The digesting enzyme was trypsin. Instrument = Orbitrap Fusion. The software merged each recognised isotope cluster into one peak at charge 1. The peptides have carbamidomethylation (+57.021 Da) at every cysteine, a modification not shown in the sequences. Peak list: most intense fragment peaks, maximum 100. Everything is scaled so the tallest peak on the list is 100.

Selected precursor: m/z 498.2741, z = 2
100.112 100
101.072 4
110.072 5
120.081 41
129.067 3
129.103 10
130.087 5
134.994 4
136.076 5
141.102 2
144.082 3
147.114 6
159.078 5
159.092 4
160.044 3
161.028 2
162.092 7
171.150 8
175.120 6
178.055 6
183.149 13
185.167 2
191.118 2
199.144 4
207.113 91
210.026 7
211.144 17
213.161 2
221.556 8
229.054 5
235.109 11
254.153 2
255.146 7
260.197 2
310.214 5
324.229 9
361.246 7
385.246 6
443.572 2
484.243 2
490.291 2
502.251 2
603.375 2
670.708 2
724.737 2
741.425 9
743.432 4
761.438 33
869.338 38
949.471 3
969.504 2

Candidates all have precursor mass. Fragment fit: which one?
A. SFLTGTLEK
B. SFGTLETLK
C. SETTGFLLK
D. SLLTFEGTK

B; SFGTLETLK. b and y ions that find a matching peak: 4 for A, 7 for B, 2 for C and 1 for D.

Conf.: almost certain, 99%
Fragment matches: a2 207.113, F immonium 120.081, y7 761.438, b2 235.109, y1-H2O 129.103, y3 361.246, y1 147.114, y1-NH3 130.087, y7-H2O 743.432, y5 603.375, y2 260.197, y4 490.291